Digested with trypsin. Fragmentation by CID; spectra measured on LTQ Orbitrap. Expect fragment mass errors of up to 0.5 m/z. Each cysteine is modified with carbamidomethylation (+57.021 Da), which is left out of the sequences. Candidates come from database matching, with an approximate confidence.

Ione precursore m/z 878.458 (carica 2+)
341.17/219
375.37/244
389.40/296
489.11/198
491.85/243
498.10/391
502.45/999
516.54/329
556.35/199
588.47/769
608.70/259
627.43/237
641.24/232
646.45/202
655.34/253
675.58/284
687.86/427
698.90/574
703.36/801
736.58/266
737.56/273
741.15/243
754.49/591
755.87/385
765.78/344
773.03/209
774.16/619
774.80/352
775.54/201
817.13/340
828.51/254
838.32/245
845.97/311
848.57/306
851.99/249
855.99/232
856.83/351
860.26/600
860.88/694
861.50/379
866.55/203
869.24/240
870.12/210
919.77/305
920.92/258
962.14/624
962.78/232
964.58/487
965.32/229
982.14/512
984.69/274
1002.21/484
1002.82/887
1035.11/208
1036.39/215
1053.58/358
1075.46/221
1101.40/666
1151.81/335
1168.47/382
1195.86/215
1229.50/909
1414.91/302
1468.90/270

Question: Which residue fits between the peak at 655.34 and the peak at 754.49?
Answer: Here the gap is 99.15, a match for valine (V) with its residue mass of 99.07.

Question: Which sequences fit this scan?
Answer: IINGEQVEVADNWLR
Confidence in the match: very strong

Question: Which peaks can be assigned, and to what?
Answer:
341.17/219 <b(3)>
375.37/244 <n/a>
389.40/296 <n/a>
489.11/198 <n/a>
491.85/243 <n/a>
498.10/391 <n/a>
502.45/999 <n/a>
516.54/329 <n/a>
556.35/199 <n/a>
588.47/769 <y(4)>
608.70/259 <n/a>
627.43/237 <a(6)>
641.24/232 <n/a>
646.45/202 <n/a>
655.34/253 <b(6)>
675.58/284 <n/a>
687.86/427 <n/a>
698.90/574 <n/a>
703.36/801 <y(5)>
736.58/266 <n/a>
737.56/273 <n/a>
741.15/243 <n/a>
754.49/591 <b(7)>
755.87/385 <n/a>
765.78/344 <y(13)++>
773.03/209 <n/a>
774.16/619 <y(6)>
774.80/352 <n/a>
775.54/201 <n/a>
817.13/340 <n/a>
828.51/254 <n/a>
838.32/245 <n/a>
845.97/311 <n/a>
848.57/306 <n/a>
851.99/249 <n/a>
855.99/232 <n/a>
856.83/351 <n/a>
860.26/600 <n/a>
860.88/694 <n/a>
861.50/379 <n/a>
866.55/203 <n/a>
869.24/240 <prec-H2O++>
870.12/210 <n/a>
919.77/305 <n/a>
920.92/258 <n/a>
962.14/624 <n/a>
962.78/232 <n/a>
964.58/487 <n/a>
965.32/229 <b(9)-NH3>
982.14/512 <n/a>
984.69/274 <n/a>
1002.21/484 <y(8)>
1002.82/887 <n/a>
1035.11/208 <n/a>
1036.39/215 <b(10)-NH3>
1053.58/358 <b(10)>
1075.46/221 <n/a>
1101.40/666 <y(9)>
1151.81/335 <n/a>
1168.47/382 <b(11)>
1195.86/215 <n/a>
1229.50/909 <y(10)>
1414.91/302 <n/a>
1468.90/270 <b(13)>

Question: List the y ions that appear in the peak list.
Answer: y4, y5, y6, y8, y9, y10 and y13.

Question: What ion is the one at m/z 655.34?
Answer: m/z 655.34 is labelled b(6), which refers to the first 6 residues (IINGEQ), charge 1+.

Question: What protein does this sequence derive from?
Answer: Alpha-1,4 glucan phosphorylase (LNN31_01730, A0ABY6HH17, Acetobacterium wieringae), residues 156 to 170; number of other genes with the same peptide: 1.

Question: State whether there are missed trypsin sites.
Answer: Zero missed sites.